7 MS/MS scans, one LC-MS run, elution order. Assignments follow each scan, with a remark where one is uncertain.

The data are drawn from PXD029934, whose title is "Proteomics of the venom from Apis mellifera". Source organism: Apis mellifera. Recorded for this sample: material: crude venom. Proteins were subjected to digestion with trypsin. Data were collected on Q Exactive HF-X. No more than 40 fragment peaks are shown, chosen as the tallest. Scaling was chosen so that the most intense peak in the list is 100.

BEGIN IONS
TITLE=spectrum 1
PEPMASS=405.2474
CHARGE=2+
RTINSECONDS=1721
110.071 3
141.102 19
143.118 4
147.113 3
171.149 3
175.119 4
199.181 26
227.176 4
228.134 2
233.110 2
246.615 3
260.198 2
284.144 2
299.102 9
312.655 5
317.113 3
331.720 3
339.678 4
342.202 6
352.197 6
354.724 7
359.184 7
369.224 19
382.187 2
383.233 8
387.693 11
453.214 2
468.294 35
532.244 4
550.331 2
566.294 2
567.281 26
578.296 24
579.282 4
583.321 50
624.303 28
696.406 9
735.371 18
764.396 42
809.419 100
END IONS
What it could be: {"IIDVPPR": "99%"}
Precursor mass error: -0.5 ppm | Backbone bonds with an ion: 5 of 6 | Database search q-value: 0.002
Assignments: 175.119 = y1, 369.224 = y3, 468.294 = y4, 583.321 = y5, 696.406 = y6, 227.176 = b2, 342.202 = b3, 352.197 = y3-NH3, 566.294 = y5-NH3, 199.181 = a2

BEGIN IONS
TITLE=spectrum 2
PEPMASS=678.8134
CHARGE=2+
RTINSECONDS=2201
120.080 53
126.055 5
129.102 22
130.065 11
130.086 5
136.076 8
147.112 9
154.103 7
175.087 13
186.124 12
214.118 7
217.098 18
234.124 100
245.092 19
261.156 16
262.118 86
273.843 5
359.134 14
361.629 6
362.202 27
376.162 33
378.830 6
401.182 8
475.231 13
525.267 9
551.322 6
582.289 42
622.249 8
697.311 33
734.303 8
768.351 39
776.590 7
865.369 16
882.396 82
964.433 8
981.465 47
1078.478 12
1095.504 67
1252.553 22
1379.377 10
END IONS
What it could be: {"NFNVNAN[+0.9840]GYTNK": "99%"}
Precursor mass error: +1.2 ppm | Backbone bonds with an ion: 10 of 11 | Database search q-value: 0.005
Assignments: 147.112 = y1, 261.156 = y2, 362.202 = y3, 525.267 = y4, 582.289 = y5, 697.311 = y6, 768.351 = y7, 882.396 = y8, 981.465 = y9, 1095.504 = y10, 262.118 = b2, 376.162 = b3, 475.231 = b4, 129.102 = y1-H2O, 130.086 = y1-NH3, 865.369 = y8-NH3, 964.433 = y9-NH3, 245.092 = b2-NH3, 359.134 = b3-NH3, 234.124 = a2, 186.124 = internal NV-CO, 214.118 = internal NV, 120.080 = imm(F), 136.076 = imm(Y)

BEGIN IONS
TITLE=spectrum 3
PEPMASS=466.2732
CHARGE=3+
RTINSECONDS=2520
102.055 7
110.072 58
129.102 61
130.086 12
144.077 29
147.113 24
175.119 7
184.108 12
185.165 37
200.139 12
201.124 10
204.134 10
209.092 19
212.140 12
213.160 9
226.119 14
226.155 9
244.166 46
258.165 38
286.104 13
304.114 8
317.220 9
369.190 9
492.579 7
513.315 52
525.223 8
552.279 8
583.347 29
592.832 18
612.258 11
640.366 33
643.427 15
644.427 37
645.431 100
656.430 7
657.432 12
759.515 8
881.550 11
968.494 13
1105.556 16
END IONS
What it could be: {"IVSSELK[+57.0215]PPEIK": "15%", "IVSSELKPPE[+57.0215]IK": "15%"}
These differ only in where the modification sits.
Assignments (best match): 147.113 = y1, 583.347 = y5, 881.550 = y7, 592.832 = y10^2, 213.160 = b2, 129.102 = y1-H2O, 130.086 = y1-NH3, 185.165 = a2, 102.055 = imm(E)

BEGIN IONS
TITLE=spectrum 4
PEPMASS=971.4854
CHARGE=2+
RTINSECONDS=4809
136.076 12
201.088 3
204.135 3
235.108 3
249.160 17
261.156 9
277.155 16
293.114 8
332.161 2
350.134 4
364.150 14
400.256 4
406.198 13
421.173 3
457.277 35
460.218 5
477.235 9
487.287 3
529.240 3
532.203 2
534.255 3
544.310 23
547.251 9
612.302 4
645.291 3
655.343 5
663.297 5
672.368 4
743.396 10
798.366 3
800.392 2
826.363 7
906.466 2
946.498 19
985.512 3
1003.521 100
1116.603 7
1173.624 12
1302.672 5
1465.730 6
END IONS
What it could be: none found

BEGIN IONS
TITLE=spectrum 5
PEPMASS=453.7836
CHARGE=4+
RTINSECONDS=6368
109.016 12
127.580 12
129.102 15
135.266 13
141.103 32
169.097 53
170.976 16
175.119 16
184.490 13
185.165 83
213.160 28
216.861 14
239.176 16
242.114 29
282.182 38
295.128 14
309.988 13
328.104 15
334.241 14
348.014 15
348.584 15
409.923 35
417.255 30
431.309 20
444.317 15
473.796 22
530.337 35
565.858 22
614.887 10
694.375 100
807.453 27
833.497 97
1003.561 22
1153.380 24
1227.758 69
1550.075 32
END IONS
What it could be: {"VLTTGLPALISW[+15.9949]IKRK": "40%"}
Assignments: 431.309 = y3, 833.497 = y6, 417.255 = y6^2, 473.796 = y7^2, 530.337 = y8^2, 565.858 = y9^2, 1227.758 = y10, 409.923 = y10^3, 213.160 = b2, 129.102 = y1-H2O, 185.165 = a2, 141.103 = internal PA-CO, 169.097 = internal PA, 282.182 = internal LPA

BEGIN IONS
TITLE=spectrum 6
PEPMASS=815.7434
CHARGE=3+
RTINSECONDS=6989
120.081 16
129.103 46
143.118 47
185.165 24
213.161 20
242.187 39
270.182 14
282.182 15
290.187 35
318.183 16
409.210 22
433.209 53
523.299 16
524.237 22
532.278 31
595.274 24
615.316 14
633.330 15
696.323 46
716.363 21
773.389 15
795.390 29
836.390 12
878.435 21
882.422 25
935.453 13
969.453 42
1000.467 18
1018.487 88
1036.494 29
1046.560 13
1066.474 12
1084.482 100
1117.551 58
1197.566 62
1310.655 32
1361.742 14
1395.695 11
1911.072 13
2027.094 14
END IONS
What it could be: {"[+57.0215]-LFDVTTGSGTVLLDSSVTADFDK": "70%"}
Assignments: 409.210 = y3, 524.237 = y4, 595.274 = y5, 696.323 = y6, 795.390 = y7, 882.422 = y8, 969.453 = y9, 1084.482 = y10, 1197.566 = y11, 1310.655 = y12, 318.183 = b2, 433.209 = b3, 532.278 = b4, 633.330 = b5, 878.435 = b8, 935.453 = b9, 1036.494 = b10, 1361.742 = b13, 129.103 = y1-H2O, 1066.474 = y10-H2O, 615.316 = b5-H2O, 716.363 = b6-H2O, 773.389 = b7-H2O, 1018.487 = b10-H2O, 1117.551 = b11-H2O, 143.118 = a1, 290.187 = a2, 185.165 = internal VL-CO, 213.161 = internal VL, 120.081 = imm(F)

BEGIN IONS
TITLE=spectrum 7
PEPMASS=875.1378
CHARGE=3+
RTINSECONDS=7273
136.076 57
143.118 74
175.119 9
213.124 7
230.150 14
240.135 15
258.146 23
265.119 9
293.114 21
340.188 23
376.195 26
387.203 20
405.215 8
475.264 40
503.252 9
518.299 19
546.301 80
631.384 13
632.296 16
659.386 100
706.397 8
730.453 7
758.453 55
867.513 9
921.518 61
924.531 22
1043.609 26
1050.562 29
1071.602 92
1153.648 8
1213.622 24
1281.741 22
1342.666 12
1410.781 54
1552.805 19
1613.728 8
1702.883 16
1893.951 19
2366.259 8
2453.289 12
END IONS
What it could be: {"[+57.0215]-ISFILVHGFPLEYEYVLAVSNR": "80%"}
Assignments: 175.119 = y1, 376.195 = y3, 475.264 = y4, 546.301 = y5, 659.386 = y6, 758.453 = y7, 921.518 = y8, 1050.562 = y9, 1213.622 = y10, 1342.666 = y11, 1552.805 = y13, 1893.951 = y16, 2366.259 = y20, 2453.289 = y21, 258.146 = b2, 405.215 = b3, 518.299 = b4, 631.384 = b5, 730.453 = b6, 867.513 = b7, 924.531 = b8, 1071.602 = b9, 1281.741 = b11, 1410.781 = b12, 1702.883 = b14, 240.135 = b2-H2O, 387.203 = b3-H2O, 143.118 = a1, 230.150 = a2, 1043.609 = a9, 265.119 = internal EY-CO, 293.114 = internal EY, 340.188 = internal PLE, 503.252 = internal PLEY, 632.296 = internal PLEYE, 136.076 = imm(Y)